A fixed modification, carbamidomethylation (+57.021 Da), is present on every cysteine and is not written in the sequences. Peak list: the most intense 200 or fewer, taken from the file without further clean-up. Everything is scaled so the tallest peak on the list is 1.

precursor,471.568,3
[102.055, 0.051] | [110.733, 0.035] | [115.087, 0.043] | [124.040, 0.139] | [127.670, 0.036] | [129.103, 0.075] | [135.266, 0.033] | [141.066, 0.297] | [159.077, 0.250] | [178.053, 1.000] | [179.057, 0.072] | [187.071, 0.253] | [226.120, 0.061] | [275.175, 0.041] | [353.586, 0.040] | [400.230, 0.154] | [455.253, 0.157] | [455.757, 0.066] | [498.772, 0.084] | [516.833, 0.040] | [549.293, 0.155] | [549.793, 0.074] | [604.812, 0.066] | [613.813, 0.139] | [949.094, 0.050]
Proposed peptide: GEETSPQQRPQR [fairly high, 90%]
Modified residues: none
Molecular formula: C56H93N21O22
Calculated monoisotopic mass: 1411.6804 Da
Marked peaks:
ion	m/z
y3 +PQR	400.230
y7++	455.253
y8++ +S	498.772
y9++ +T	549.293
y10++ +E	613.813
b2 +GE	187.071
y10-H2O++	604.812
a2	159.077
imm. E	102.055
y7++ isotope	455.757
y9++ isotope	549.793

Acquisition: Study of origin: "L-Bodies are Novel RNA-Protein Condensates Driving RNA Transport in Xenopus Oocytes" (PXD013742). Sample source (organism): Xenopus laevis. Sample conditions: material: oocyte lysate, cross-linked, size-exclusion void-volume fractions; time: stage II oocyte. For digestion, trypsin was used. Mass spectrometer: Q Exactive.